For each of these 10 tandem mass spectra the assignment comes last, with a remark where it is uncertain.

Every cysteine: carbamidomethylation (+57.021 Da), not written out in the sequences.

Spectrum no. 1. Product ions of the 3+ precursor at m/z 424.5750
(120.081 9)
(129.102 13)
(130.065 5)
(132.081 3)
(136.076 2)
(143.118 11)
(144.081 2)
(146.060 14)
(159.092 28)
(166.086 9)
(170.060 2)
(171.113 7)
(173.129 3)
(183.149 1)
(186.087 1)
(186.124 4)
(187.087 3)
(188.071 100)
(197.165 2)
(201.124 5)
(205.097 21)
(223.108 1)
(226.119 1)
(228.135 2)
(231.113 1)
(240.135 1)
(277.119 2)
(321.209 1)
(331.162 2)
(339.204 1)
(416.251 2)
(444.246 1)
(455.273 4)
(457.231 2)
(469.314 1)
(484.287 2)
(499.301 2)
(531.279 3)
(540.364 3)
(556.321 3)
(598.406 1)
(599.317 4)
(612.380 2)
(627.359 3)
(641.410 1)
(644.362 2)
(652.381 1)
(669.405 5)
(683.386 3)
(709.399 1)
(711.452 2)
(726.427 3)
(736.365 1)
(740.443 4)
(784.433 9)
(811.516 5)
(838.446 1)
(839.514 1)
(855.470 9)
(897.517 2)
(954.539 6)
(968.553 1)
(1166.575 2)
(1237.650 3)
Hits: {"VAGKKNAGIDIW": "very high"}
Molecular formula: C58H94N16O16
Bonds covered: 7 of 11
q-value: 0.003
Source protein: T-complex protein 1 subunit theta (cct-8, Q9N358)
Position in protein: 472-483
Species: Caenorhabditis elegans
Assigned peaks:
143.12	a2
159.09	immonium W
171.11	b2
187.09	y1-H2O
205.10	y1
228.14	b3
339.20	b4-NH3
641.41	a7
652.38	b7-NH3
669.41	b7
709.40	b8-NH3
726.43	b8
811.52	a9
839.51	b9
954.54	b10

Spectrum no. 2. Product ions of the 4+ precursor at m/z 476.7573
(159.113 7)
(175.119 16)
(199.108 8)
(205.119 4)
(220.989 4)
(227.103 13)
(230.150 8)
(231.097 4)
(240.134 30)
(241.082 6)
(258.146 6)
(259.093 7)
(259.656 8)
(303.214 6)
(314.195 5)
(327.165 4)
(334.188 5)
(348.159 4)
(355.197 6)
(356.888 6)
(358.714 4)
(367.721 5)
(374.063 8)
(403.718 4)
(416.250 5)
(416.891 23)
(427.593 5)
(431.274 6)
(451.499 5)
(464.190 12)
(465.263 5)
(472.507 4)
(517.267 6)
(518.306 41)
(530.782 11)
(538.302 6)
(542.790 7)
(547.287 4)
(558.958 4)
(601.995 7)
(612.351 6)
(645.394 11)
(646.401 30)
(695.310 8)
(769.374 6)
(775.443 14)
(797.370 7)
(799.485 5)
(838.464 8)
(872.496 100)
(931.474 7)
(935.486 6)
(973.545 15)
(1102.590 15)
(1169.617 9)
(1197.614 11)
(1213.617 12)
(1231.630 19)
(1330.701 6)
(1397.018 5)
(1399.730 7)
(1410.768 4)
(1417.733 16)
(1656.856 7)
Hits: {"TKEKSVEETPEKSQKR": "very high"}
Molecular formula: C79H138N24O30
Bonds covered: 14 of 15
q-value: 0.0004
Source protein: KH domain-containing protein akap-1 (akap-1, Q09285)
Position in protein: 442-457
Species: Caenorhabditis elegans
Assigned peaks:
175.12	y1
199.11	int TP
227.10	int PE
230.15	b2
231.10	int ET
240.13	int KE-H2O
241.08	int EE-H2O
258.15	int KE
259.09	int EE
259.66	y4²⁺
303.21	y2
355.20	int PEK
431.27	y3
451.50	y15⁴⁺
472.51	precursor-NH3⁴⁺
518.31	y4
542.79	y9-H2O²⁺
558.96	y14³⁺
646.40	y5
775.44	y6
872.50	y7
931.47	b8
973.55	y8
1102.59	y9
1213.62	y10-H2O
1231.63	y10
1330.70	y11
1399.73	y12-H2O
1417.73	y12
1656.86	y14-H2O

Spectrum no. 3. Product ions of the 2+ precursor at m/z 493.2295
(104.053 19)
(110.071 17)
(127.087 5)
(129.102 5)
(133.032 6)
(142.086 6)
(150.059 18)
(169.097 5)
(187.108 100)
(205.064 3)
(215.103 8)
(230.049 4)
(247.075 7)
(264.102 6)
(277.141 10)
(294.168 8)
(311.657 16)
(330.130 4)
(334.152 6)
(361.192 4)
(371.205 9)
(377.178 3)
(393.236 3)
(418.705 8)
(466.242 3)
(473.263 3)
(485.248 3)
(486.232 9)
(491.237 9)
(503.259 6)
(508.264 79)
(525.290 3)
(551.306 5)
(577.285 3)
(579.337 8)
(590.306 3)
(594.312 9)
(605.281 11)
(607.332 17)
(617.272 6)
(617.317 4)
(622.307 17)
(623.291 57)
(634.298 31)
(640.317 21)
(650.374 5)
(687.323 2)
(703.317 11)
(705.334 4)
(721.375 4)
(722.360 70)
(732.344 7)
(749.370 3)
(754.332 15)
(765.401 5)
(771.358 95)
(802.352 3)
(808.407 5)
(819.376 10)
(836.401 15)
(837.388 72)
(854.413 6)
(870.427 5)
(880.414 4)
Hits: {"DVHRVDNM": "very high"}
Molecular formula: C39H64N14O14S
Bonds covered: 7 of 7
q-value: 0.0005
Source protein: Nucleolar protein 56 (nol-56, Q21276)
Position in protein: 163-170
Species: Caenorhabditis elegans
Assigned peaks:
104.05	immonium M
110.07	immonium H
150.06	y1
187.11	a2
215.10	b2
247.08	y2-NH3
264.10	y2
294.17	int HR
334.15	b3-H2O
371.21	int RVD
377.18	y6-H2O²⁺
393.24	int VHR
418.71	b7²⁺
485.25	int RVDN
491.24	b4-NH3
508.26	b4
579.34	a5
590.31	b5-NH3
607.33	b5
617.27	y5-NH3
634.30	y5
705.33	b6-NH3
722.36	b6
754.33	y6-NH3
771.36	y6
808.41	a7
819.38	b7-NH3
836.40	b7
870.43	y7

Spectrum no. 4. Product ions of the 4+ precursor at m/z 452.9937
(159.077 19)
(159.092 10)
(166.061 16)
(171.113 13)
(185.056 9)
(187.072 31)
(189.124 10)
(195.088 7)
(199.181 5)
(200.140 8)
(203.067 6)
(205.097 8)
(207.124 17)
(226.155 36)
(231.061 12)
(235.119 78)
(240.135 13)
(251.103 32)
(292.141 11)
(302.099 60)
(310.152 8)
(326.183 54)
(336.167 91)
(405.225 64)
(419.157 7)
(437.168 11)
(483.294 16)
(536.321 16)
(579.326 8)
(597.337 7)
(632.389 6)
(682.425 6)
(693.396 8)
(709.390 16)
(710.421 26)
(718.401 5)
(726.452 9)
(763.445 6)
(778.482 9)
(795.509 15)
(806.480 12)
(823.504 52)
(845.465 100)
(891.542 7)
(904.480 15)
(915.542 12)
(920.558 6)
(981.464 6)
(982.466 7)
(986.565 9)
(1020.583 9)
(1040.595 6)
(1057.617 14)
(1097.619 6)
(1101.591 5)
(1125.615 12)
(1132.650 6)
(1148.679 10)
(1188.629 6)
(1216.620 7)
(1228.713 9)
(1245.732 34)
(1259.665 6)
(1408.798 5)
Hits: {"VADDYPKEKNLIPHGL": "high"}
Molecular formula: C82H129N21O25
Bonds covered: 10 of 15
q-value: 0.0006
Source protein: Hydroxyacid-oxoacid transhydrogenase, mitochondrial (hphd-1, Q9U2M4)
Position in protein: 341-356
Species: Caenorhabditis elegans
Assigned peaks:
171.11	b2
189.12	y2
326.18	y3
405.23	y4-H2O
536.32	y5
763.45	y7
891.54	y8
1020.58	y9
1148.68	y10
1228.71	y11-NH3
1245.73	y11
1408.80	y12

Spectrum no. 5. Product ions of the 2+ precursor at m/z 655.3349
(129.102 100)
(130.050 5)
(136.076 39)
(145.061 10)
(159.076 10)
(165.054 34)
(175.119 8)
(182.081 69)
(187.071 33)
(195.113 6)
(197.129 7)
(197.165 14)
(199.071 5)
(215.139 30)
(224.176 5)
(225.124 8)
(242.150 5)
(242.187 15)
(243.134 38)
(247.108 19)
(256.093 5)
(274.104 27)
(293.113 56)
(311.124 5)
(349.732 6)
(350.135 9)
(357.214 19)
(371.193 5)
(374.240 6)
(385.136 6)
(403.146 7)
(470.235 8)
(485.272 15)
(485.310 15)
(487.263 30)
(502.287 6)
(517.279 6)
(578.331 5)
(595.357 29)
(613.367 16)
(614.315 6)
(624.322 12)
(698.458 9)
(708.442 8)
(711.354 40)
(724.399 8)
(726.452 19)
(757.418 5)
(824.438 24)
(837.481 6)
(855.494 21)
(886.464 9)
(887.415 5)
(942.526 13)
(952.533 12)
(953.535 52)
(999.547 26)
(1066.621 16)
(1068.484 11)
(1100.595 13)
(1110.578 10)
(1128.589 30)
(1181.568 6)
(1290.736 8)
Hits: {"KIDKQIESGEY": "very high"}
Molecular formula: C57H92N14O21
Bonds covered: 10 of 10
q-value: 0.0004
Source protein: KRR1 small subunit processome component (krr-1, O16311)
Position in protein: 289-299
Species: Caenorhabditis elegans
Assigned peaks:
136.08	immonium Y
182.08	y1
224.18	b2-H2O
242.19	b2
256.09	int ESG-H2O
274.10	int ESG
293.11	y2-H2O
311.12	y2
350.14	y3-H2O
357.21	b3
371.19	int QIE
403.15	int ESGE
485.27	int IDKQ
485.31	b4
595.36	b5-H2O
613.37	b5
698.46	a6
708.44	b6-H2O
726.45	b6
837.48	b7-H2O
855.49	b7
942.53	b8
999.55	b9
1068.48	y9
1100.60	a10
1110.58	b10-H2O
1128.59	b10
1181.57	y10

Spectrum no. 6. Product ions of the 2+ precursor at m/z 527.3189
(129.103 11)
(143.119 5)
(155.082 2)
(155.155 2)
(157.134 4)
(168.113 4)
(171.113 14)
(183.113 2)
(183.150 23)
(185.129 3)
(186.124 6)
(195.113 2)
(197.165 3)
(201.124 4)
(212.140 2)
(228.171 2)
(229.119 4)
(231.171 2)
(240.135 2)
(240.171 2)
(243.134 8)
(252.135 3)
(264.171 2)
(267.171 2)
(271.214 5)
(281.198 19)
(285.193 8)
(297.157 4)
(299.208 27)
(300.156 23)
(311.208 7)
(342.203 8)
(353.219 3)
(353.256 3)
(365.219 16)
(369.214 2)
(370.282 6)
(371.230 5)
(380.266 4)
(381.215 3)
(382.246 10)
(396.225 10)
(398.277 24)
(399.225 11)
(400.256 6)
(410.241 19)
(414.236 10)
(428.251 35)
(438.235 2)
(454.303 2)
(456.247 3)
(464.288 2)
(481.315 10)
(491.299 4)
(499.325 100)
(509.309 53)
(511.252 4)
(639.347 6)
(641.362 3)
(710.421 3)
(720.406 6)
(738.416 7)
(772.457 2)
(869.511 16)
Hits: {"IAPGLNEKVL": "very low"}
Assigned peaks:
157.13	a2
185.13	b2
231.17	y2
264.17	b3-H2O
772.46	y7
869.51	y8

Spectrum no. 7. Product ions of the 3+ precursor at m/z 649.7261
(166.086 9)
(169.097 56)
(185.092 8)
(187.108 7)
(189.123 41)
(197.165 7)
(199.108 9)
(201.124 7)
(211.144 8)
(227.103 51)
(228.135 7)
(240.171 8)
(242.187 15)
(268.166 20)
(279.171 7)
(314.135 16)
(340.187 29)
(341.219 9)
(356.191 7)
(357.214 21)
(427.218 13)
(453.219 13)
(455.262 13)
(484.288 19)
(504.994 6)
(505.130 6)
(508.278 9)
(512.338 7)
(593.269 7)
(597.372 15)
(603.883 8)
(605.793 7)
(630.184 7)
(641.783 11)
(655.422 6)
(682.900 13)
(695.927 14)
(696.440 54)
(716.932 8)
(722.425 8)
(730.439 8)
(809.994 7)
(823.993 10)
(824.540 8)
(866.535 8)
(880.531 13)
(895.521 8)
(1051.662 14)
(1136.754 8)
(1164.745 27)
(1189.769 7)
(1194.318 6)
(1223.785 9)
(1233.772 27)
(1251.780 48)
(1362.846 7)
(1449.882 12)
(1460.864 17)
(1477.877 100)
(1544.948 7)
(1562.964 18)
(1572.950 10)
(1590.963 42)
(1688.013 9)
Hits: {"KIGGQIVKNLLSPELPAVA": "very high"}
Molecular formula: C89H155N23O25
Bonds covered: 12 of 18
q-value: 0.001
Source protein: Probable 3-ketoacyl-CoA thiolase (hadb-1, P34255)
Position in protein: 169-187
Species: Caenorhabditis elegans
Assigned peaks:
169.10	int PA
185.09	int SP
189.12	y2
199.11	int PE-CO
201.12	int LS
211.14	int LP
227.10	int PE
228.14	int NL
242.19	b2
268.17	int PAV
314.14	int SPE
340.19	int PEL
341.22	int QIV
356.19	int IGGQ
357.21	y4
427.22	int LSPE
484.29	b5
508.28	int PELPA
597.37	b6
696.44	b7
730.44	b14-H2O²⁺
824.54	b8
1051.66	b10
1136.75	a11
1164.75	b11
1223.79	a12
1233.77	b12-H2O
1251.78	b12
1449.88	a14
1477.88	b14
1562.96	a15
1572.95	b15-H2O
1590.96	b15
1688.01	b16

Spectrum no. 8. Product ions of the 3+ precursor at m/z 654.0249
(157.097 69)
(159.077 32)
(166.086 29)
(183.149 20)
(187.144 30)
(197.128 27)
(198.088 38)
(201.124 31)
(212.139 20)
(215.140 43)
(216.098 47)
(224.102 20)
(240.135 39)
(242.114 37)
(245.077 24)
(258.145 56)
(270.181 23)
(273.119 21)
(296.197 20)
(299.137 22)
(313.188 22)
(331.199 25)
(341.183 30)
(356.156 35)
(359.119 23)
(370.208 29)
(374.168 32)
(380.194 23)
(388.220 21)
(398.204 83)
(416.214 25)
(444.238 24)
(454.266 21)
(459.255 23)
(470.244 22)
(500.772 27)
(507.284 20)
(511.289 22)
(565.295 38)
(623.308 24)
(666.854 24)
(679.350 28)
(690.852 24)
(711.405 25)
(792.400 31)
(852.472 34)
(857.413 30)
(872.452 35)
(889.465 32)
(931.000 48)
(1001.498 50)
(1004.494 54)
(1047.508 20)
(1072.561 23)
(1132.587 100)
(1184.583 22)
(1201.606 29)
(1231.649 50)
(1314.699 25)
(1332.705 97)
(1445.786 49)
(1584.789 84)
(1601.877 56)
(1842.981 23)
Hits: {"VGTTGVITVKDGKTLNDEL": "very high"}
Molecular formula: C84H146N22O31
Bonds covered: 11 of 18
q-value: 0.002
Source protein: Chaperonin homolog Hsp-60, mitochondrial (hsp-60, P50140)
Position in protein: 184-202
Species: Caenorhabditis elegans
Assigned peaks:
157.10	b2
159.08	int GT
187.14	int IT-CO
197.13	int IT-H2O
201.12	int TV
215.14	int IT
240.14	b3-H2O
245.08	int DE
258.15	b3
270.18	int GVI
341.18	b4-H2O
359.12	int NDE
388.22	a5
398.20	b5-H2O
416.21	b5
666.85	y12²⁺
711.41	b8-H2O
889.47	y8
931.00	y18²⁺
1004.49	y9
1132.59	y10
1231.65	y11
1314.70	y12-H2O
1332.71	y12
1445.79	y13
1601.88	y15
1842.98	y18-H2O

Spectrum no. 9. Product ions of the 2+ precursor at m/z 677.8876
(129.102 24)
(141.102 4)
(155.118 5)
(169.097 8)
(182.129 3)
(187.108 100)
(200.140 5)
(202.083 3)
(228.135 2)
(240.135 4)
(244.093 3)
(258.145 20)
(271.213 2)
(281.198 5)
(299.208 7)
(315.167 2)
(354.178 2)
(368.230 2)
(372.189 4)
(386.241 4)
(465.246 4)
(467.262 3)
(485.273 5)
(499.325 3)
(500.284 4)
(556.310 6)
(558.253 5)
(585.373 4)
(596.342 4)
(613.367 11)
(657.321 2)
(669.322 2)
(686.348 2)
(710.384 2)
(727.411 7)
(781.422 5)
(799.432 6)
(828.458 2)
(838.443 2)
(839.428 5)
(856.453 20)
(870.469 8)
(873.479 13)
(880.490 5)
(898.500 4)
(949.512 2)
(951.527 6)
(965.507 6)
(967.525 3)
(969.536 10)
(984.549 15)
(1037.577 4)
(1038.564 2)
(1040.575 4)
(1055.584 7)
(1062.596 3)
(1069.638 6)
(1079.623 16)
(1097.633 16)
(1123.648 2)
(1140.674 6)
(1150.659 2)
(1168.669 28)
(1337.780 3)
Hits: {"KAVSNINEKIAPA": "very high"}
Molecular formula: C59H103N17O19
Bonds covered: 10 of 12
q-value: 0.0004
Source protein: Enolase (enol-1, Q27527)
Position in protein: 64-76
Species: Caenorhabditis elegans
Assigned peaks:
169.10	y2-H2O
182.13	b2-H2O
187.11	y2
200.14	b2
202.08	int SN
228.14	int NI
240.14	y3-H2O
244.09	int NE
258.15	y3
271.21	a3
281.20	b3-H2O
299.21	b3
315.17	int SNI
354.18	int NEK-H2O
368.23	b4-H2O
372.19	int NEK
386.24	b4
485.27	y9²⁺
499.33	y5
500.28	b5
585.37	a6
596.34	b6-NH3
613.37	b6
710.38	b7-NH3
727.41	b7
828.46	a8
838.44	b8-H2O
839.43	b8-NH3
856.45	b8
951.53	y9-H2O
967.53	b9-NH3
969.54	y9
984.55	b9
1038.56	y10-H2O
1069.64	a10
1079.62	b10-H2O
1097.63	b10
1140.67	a11
1150.66	b11-H2O
1168.67	b11

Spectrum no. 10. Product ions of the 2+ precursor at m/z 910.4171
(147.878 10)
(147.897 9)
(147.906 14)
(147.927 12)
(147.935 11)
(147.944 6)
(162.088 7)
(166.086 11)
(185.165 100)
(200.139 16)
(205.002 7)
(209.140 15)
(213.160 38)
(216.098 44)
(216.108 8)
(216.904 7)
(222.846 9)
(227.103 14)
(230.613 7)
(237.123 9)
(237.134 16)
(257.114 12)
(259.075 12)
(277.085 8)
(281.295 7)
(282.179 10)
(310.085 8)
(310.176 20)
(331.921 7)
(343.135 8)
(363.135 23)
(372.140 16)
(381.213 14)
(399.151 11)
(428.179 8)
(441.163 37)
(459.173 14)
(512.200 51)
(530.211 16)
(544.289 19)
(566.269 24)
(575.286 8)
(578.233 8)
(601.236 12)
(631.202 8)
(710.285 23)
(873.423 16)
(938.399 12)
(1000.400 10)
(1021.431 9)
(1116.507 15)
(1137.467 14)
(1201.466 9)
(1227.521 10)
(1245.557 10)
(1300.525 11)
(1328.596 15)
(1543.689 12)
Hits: {"IVSQM[Oxidation]ENESNQHVAAF": "high"}
Molecular formula: C76H118N22O28S
Bonds covered: 7 of 15
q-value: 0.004
Assigned peaks:
166.09	y1
185.17	a2
213.16	b2
237.12	y2
282.18	b3-H2O
363.14	int SQM[Oxidation]
544.29	y5
575.29	b5
873.42	y8
1116.51	y10
1245.56	y11
1328.60	y12-CH4SO
1543.69	y14-CH4SO

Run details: organism=Caenorhabditis elegans. The digesting enzyme was chymotrypsin.